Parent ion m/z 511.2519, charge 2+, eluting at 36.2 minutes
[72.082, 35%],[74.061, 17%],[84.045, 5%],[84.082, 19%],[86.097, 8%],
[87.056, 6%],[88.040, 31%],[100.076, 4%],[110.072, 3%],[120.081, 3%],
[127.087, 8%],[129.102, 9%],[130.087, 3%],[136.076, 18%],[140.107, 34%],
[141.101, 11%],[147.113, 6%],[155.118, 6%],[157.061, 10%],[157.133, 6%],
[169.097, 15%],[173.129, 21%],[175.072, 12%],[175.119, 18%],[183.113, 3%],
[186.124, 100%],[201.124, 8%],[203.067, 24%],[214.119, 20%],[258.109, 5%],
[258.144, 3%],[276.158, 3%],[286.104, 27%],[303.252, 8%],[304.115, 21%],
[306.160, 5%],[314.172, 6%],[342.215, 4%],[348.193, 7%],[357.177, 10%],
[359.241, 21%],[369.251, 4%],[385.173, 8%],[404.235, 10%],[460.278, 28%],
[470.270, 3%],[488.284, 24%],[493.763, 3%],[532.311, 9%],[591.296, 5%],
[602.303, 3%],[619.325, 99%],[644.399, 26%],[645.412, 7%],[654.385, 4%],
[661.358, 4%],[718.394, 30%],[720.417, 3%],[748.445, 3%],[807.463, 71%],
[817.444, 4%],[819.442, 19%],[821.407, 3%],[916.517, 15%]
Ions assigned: y4 (619.325), Imm-V (72.082), Imm-D (88.040), y5 (718.394), b3-H2O (286.104), y3 (488.284), b2 (203.067), y2 (359.241), b3 (304.115), y6 (819.442), y1 (175.119), Imm-T (74.061), a2 (175.072), b4-H2O (385.173), Imm-E-H2O (84.045), y2-NH3 (342.215), y3-H2O (470.270), y4-NH3 (602.303)
Best hit: SDTVMEK[Propionyl]R, probable
Chemical formula: C41H72N12O16S
Calculated mass: 1020.4910 Da
Explained intensity: 41%
Bond coverage: 6 of 7
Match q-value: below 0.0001
Protein match: Abasic site processing protein HMCES (HMCES, Q96FZ2)

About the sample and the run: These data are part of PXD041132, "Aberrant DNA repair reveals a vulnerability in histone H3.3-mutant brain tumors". Organism of origin: Homo sapiens. Recorded for this sample: strain: U2OS; material: cells (histone gel bands from total extract). Digestion was done with trypsin. MS2 spectra: HCD, acquired on Q Exactive HF.